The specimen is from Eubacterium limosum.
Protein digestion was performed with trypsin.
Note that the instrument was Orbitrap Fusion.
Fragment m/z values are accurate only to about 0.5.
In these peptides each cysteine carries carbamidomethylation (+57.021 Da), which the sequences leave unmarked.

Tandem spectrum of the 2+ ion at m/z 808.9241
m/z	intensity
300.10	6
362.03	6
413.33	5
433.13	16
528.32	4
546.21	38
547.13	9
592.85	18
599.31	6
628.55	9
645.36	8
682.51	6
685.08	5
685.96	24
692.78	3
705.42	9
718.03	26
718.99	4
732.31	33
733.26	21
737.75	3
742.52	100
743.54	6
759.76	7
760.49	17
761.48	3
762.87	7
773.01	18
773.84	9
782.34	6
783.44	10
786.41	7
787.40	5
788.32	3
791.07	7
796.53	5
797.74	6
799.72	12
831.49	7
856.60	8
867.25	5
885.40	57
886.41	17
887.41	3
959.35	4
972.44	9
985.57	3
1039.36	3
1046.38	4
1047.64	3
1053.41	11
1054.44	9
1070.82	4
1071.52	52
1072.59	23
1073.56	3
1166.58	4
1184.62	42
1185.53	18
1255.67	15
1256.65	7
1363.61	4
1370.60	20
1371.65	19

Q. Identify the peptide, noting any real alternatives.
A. IVGVDSSQVSVIADLD - secure, 99%

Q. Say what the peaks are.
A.
362.03: y3
433.13: y4
546.21: y5
547.13: y5 M+1
645.36: y6
732.31: y7
733.26: y7 M+1
786.41: b8
799.72: precursor-H2O++
831.49: y8
885.40: b9
886.41: b9 M+1
959.35: y9
972.44: b10
1046.38: y10
1053.41: b11-H2O
1071.52: b11
1072.59: b11 M+1
1166.58: b12-H2O
1184.62: b12
1185.53: b12 M+1
1255.67: b13
1256.65: b13 M+1
1370.60: b14
1371.65: b14 M+1